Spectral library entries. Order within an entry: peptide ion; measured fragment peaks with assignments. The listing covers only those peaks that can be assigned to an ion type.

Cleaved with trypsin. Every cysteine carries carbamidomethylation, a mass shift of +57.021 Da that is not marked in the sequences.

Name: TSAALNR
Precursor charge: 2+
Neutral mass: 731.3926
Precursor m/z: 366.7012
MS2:
631.35:0.30 [y6]  613.33:0.09 [y6-H2O]
544.33:1.00 [y5]  473.29:0.55 [y4]
402.25:0.28 [y3]  331.16:0.06 [b4]
313.15:0.08 [b4-H2O]  289.17:0.11 [y2]
272.13:0.07 [y2-NH3]  260.12:0.09 [b3]
171.08:0.07 [b2-H2O]  161.10:0.17 [a2]
86.10:0.06 [imm. L/I]
Certainty: 98%

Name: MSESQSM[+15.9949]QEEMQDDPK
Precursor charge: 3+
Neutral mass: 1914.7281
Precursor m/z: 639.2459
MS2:
1101.44:0.12 [y9-H2O]  991.39:0.10 [y8]
862.36:0.10 [y7]  733.31:0.21 [y6]
650.24:0.11 [b6]  632.23:0.10 [b6-H2O]
602.28:0.12 [y5]  518.19:0.11 [internal-QEEM]
492.17:0.09 [internal-SM[+15.9949]QE]  490.16:0.09 [internal-MQDD]
435.15:0.09 [b4]  363.13:0.14 [internal-QSM[+15.9949]]
359.19:0.08 [y3]  330.11:0.16 [b3-H2O]
303.13:0.09 [internal-SQS]  244.16:1.00 [y2]
219.08:0.14 [b2]  201.07:0.11 [b2-H2O]
191.09:0.18 [a2]  147.11:0.16 [y1]
Certainty: 99%

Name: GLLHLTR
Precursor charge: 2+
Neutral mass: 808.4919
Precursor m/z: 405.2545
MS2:
639.38:0.48 [y5]  526.31:1.00 [y4]
509.29:0.14 [y4-NH3]  389.25:0.83 [y3]
371.24:0.23 [y3-H2O]  276.17:0.28 [y2]
263.66:0.38 [y4++]  175.12:0.45 [y1]
Certainty: 99%

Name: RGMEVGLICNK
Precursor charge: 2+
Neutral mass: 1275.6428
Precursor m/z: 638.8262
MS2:
1130.56:0.26 [b10]  856.48:0.29 [b8]
743.40:0.72 [b7]  726.36:0.35 [b7-NH3]
630.33:0.42 [parent-NH3++]  630.30:1.00 [b6]
613.29:0.29 [b6-NH3]  602.31:0.35 [a6]
556.27:0.18 [b5-NH3]  474.22:0.56 [b4]
457.18:0.41 [b4-NH3]  446.22:0.37 [a4]
421.18:0.29 [y3]  404.16:0.18 [y3-NH3]
403.18:0.18 [y3-H2O]  345.17:0.16 [b3]
261.16:0.28 [y2]  244.13:0.20 [y2-NH3]
147.12:0.27 [y1]  129.10:0.54 [y1-H2O]
86.10:0.58 [imm. L/I]
Certainty: 99%

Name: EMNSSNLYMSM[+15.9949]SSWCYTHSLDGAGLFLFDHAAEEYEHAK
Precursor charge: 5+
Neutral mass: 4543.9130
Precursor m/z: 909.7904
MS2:
3589.54:0.27 [y31-NH3]  3475.50:0.20 [y30]
3241.43:1.00 [y28]  3154.41:0.25 [y27]
2881.28:0.19 [y25]  2558.20:0.05 [y23]
2457.15:0.11 [y22]  2119.97:0.22 [y19]
2004.95:0.15 [y18]  1706.78:0.10 [y14]
1559.70:0.05 [y13]  1446.62:0.08 [y12]
1299.55:0.06 [y11]  1184.53:0.17 [y10]
1139.44:0.10 [b10-H2O]  1070.44:0.04 [b9]
1047.48:0.10 [y9]  976.44:0.10 [y8]
939.39:0.20 [b8]  938.94:0.05 [y16++]
922.36:0.21 [b8-NH3]  921.37:0.08 [b8-H2O]
776.32:0.31 [b7]  759.30:0.19 [b7-NH3]
758.32:0.19 [b7-H2O]  663.23:0.06 [b6]
382.14:0.04 [internal-YMS]  364.13:0.06 [internal-YMS-H2O]
357.12:0.07 [b3-H2O]  355.21:0.06 [y3]
Certainty: 85%
Next best: EMNSSNLYMSMSSWCYTHSLDGSGLFLFDHAAEEYEHAK [15%]